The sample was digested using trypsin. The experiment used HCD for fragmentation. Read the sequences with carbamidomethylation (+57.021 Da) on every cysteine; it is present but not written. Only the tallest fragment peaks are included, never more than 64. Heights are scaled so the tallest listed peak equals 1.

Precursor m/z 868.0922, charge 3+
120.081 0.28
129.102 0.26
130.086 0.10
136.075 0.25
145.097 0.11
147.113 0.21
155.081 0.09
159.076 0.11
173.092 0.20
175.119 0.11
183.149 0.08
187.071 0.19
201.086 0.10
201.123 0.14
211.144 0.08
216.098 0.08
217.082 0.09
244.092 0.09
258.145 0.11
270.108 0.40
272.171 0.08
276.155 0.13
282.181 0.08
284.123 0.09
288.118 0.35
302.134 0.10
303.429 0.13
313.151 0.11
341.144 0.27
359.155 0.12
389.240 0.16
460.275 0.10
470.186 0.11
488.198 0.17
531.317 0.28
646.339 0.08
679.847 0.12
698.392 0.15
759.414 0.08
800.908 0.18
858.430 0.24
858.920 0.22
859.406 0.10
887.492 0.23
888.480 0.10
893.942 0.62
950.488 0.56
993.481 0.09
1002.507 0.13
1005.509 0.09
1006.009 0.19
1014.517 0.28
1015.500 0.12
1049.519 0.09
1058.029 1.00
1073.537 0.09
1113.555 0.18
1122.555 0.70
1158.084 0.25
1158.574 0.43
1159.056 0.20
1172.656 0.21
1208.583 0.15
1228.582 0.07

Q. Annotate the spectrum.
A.
- 147.113: y1 +K
- 276.155: y2 +E
- 389.240: y3 +L
- 460.275: y4 +A
- 531.317: y5 +A
- 646.339: y6 +D
- 759.414: y7 +L
- 887.492: y8 +Q
- 1002.507: y9 +D
- 1073.537: y10 +A
- 679.847: y12++ +RE
- 800.908: y14++ +LE
- 858.430: y15++ +D
- 893.942: y16++ +A
- 950.488: y17++ +I
- 1014.517: y18++ +Q
- 1058.029: y19++ +S
- 1122.555: y20++ +E
- 1158.084: y21++ +A
- 1208.583: y22++ +T
- 187.071: b2 +AD
- 288.118: b3 +T
- 359.155: b4 +A
- 488.198: b5 +E
- 1228.582: b23++
- 129.102: y1-H2O
- 130.086: y1-NH3
- 258.145: y2-H2O
- 1005.509: y18-H2O++
- 1006.009: y18-NH3++
- 1049.519: y19-NH3++
- 1113.555: y20-H2O++
- 270.108: b3-H2O
- 341.144: b4-H2O
- 470.186: b5-H2O
- 159.076: a2
- 145.097: internal-TA-CO
- 155.081: internal-TA-H2O
- 173.092: internal-TA
- 201.086: internal-AE
- 216.098: internal-SQ
- 217.082: internal-DT
- 244.092: internal-DQ
- 284.123: internal-TAE-H2O
- 302.134: internal-TAE

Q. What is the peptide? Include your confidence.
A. ADTAESQIADLEREADQLDAALEK (secure, 99%)

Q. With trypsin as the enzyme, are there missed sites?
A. Missed cleavage count: 1; located after R13.